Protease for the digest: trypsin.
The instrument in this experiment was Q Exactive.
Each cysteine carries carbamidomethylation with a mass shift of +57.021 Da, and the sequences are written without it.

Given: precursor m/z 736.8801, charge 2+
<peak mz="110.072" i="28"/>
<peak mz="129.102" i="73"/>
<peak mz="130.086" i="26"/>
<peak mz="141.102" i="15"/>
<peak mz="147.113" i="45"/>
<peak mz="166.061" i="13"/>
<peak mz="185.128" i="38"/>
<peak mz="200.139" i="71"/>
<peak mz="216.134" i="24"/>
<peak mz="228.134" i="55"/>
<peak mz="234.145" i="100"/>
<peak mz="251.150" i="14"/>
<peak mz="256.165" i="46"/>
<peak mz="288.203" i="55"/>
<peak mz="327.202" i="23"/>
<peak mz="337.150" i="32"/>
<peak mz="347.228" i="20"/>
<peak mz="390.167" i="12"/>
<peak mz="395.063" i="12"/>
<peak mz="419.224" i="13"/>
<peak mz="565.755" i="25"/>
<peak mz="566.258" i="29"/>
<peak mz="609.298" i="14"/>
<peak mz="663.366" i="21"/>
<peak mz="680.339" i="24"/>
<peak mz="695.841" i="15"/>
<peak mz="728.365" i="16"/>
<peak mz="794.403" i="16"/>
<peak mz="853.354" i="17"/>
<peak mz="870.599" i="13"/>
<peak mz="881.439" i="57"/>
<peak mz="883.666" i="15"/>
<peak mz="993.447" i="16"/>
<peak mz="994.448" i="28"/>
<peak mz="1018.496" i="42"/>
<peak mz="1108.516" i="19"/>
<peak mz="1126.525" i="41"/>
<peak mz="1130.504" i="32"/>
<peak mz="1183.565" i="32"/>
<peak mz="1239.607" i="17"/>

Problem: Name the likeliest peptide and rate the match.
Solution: IAAAQHSMTGSAISK (99%)

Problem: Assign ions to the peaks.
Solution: 234.145 is y(2)+ | 129.102 is y(1)-H2O+ | 881.439 is y(9)+ | 256.165 is b(3)+ | 147.113 is y(1)+ | 1018.496 is y(10)+ | 1126.525 is b(12)+ | 185.128 is b(2)+ | 110.072 is imm H | 130.086 is y(1)-NH3+ | 216.134 is y(2)-H2O+ | 680.339 is y(14)++ | 327.202 is b(4)+ | 663.366 is y(7)+ | 347.228 is y(3)+ | 1108.516 is b(12)-H2O+ | 1239.607 is b(13)+ | 794.403 is y(8)+ | 728.365 is prec-NH3++ | 609.298 is y(12)++

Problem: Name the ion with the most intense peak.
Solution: At m/z 234.145 the ion is y(2)+, which denotes the last 2 residues (SK), charge 1+.

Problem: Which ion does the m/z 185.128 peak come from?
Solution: The identity of the m/z 185.128 peak is b(2)+: the first 2 residues (IA), charge 1+.